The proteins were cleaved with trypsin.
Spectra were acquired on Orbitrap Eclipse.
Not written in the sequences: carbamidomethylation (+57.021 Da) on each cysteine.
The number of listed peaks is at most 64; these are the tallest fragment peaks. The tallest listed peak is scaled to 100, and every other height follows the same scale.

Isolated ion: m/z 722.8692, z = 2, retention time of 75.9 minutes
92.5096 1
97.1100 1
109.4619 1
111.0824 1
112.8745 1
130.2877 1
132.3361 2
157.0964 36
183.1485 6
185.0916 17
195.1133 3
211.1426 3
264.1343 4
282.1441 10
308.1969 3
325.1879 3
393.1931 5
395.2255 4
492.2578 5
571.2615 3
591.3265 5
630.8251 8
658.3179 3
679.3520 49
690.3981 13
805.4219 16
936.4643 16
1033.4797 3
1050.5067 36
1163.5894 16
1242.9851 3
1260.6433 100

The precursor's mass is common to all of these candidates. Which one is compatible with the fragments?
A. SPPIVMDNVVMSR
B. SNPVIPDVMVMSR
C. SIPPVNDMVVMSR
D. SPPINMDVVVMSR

D

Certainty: very strong
Identified fragments:
1260.64 → y11
679.35 → y12++
157.10 → a2
1050.51 → y9
185.09 → b2
805.42 → y7
1163.59 → y10
936.46 → y8
690.40 → y6
282.14 → b3
630.83 → y11++
183.15 → internal PI-CO
591.33 → y5
393.19 → y3
492.26 → y4
264.13 → b3-H2O
395.23 → b4
308.20 → internal PPI
211.14 → internal PI
325.19 → internal PIN
1033.48 → y9-NH3
195.11 → internal PP